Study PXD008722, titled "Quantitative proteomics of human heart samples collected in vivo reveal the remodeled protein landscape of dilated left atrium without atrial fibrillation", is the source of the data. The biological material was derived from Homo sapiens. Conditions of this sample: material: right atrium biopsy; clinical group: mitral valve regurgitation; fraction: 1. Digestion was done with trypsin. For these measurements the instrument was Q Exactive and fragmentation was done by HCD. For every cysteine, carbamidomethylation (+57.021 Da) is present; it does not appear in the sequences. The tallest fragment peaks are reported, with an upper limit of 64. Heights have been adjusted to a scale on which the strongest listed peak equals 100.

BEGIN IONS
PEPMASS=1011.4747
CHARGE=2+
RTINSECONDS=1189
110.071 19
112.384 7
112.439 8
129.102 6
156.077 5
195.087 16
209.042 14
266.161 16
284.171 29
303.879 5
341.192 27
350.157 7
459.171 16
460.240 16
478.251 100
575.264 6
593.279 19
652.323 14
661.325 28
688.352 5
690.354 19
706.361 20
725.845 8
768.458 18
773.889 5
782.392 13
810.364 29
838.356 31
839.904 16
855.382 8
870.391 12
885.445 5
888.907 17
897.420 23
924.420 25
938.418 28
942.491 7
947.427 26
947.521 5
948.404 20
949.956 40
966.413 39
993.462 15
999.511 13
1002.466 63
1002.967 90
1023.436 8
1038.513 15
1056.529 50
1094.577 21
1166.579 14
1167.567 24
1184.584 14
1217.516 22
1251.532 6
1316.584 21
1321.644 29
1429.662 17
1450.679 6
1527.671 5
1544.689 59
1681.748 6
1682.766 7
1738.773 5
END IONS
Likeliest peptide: LDDDLEHQGGHVLDHGHK
Estimated confidence: 99%
Modified residues: none
Formula: C85H128N28O30
Cleavages seen: 16 of 17
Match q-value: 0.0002
Protein: Kininogen-1 (KNG1, P01042)
Protein positions: 479-496
Organism: Homo sapiens
Measured neutral mass: 2020.935 Da
Matched peaks: y4+ = 478.251 | prec-NH3++ = 1002.967 | prec-H2O++ = 1002.466 | b14+ = 1544.689 | y10+ = 1056.529 | b8+ = 966.413 | b7+ = 838.356 | y12+ = 1321.644 | a7+ = 810.364 | y2+ = 284.171 | b17++ = 938.418 | y12++ = 661.325 | y3+ = 341.192 | y11-NH3+ = 1167.567 | y16++ = 897.420 | b11+ = 1217.516 | b12+ = 1316.584 | y6+ = 706.361 | b8-H2O+ = 948.404 | y5+ = 593.279 | imm. H = 110.071 | y16-NH3++ = 888.907 | b13+ = 1429.662 | y2-H2O+ = 266.161 | y15++ = 839.904 | y4-H2O+ = 460.240 | int. GH = 195.087 | b4+ = 459.171 | y10-H2O+ = 1038.513 | y11+ = 1184.584 | y12-H2O++ = 652.323 | y11-H2O+ = 1166.579 | y14++ = 782.392 | y9+ = 999.511 | b9+ = 1023.436 | y13++ = 725.845 | y8+ = 942.491 | b15+ isotope = 1682.766 | y13+ = 1450.679 | y1-H2O+ = 129.102 | b15+ = 1681.748 | y5-H2O+ = 575.264 | b14-NH3+ = 1527.671 | b16+ = 1738.773 | y6-H2O+ = 688.352